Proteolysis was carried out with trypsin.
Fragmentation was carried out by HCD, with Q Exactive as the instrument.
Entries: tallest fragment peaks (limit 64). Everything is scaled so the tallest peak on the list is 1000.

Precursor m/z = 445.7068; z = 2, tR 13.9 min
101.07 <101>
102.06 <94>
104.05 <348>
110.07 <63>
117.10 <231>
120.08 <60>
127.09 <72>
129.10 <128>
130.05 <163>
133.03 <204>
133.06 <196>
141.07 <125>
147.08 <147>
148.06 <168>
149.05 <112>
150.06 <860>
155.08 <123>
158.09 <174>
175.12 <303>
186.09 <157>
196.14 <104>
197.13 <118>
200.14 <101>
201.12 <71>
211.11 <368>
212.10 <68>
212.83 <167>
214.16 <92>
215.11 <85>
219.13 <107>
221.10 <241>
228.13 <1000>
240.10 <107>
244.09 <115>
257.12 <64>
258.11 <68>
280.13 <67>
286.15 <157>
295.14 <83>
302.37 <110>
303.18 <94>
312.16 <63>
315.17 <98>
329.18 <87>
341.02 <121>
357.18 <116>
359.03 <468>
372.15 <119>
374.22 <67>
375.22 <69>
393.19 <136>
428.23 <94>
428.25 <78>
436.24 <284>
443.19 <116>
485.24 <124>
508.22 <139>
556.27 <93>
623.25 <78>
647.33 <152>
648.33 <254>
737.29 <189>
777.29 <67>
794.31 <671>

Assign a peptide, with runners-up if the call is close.
INEQANAM (very strong)

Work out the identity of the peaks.
m/z 228.13: b2
m/z 150.06: y1
m/z 211.11: b2-NH3
m/z 104.05: imm M
m/z 221.10: y2
m/z 485.24: b4
m/z 372.15: NEQ internal
m/z 357.18: b3
m/z 443.19: NEQA internal
m/z 101.07: imm Q
m/z 200.14: a2
m/z 102.06: imm E
m/z 556.27: b5
m/z 329.18: a3
m/z 257.12: ANA internal

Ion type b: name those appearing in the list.
b2, b3, b4 and b5.

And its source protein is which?
DUF945 domain-containing protein (JBK99_07375, A0A4V4P5E0), residues 314 to 321 (shared; other genes: 6).

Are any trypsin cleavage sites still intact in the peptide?
Missed cleavages: none.

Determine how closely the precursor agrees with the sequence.
Calculated m/z: 445.7055; error: +3.0 ppm.